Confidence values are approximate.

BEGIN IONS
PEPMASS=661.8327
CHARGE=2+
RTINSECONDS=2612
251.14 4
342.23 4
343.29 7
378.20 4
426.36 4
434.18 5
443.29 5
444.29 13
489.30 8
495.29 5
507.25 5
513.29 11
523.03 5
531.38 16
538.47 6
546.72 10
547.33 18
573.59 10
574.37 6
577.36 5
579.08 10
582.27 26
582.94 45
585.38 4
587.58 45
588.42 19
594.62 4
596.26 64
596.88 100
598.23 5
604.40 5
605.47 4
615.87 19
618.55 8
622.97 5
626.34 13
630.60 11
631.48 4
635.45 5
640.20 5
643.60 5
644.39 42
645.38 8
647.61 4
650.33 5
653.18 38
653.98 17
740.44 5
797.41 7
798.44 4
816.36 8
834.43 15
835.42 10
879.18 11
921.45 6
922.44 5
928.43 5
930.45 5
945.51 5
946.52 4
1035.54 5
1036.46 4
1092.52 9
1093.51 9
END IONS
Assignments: [(251.14, "a(2)+"), (378.20, "b(3)+"), (489.30, "y(5)+"), (507.25, "b(4)+"), (546.72, "b(10)++"), (596.26, "b(11)++"), (604.40, "y(11)++"), (635.45, "b(5)+"), (653.18, "p-H2O++"), (834.43, "b(7)+"), (921.45, "b(8)+"), (928.43, "y(9)-NH3+"), (945.51, "y(9)+"), (1035.54, "b(9)+"), (1092.52, "b(10)+")]
Rank 1: DYVEKQASNGVL, 0.99
Elemental formula: C57H91N15O21; Calculated mass: 1321.6514 Da; Backbone bonds with an ion: 9 of 11; Protein: Aminopeptidase N (ANPEP, P15144); Location: 288-299; Protein's organism: Homo sapiens

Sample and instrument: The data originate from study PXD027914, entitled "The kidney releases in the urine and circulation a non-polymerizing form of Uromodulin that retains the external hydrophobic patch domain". This sample is of Homo sapiens origin. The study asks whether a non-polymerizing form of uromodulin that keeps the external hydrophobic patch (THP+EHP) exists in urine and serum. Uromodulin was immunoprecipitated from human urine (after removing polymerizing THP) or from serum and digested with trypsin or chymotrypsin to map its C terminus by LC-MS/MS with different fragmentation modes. The protein sample was treated with chymotrypsin for digestion. Peptides were fragmented with CID. MS2 resolution: low (0.5 m/z tolerance).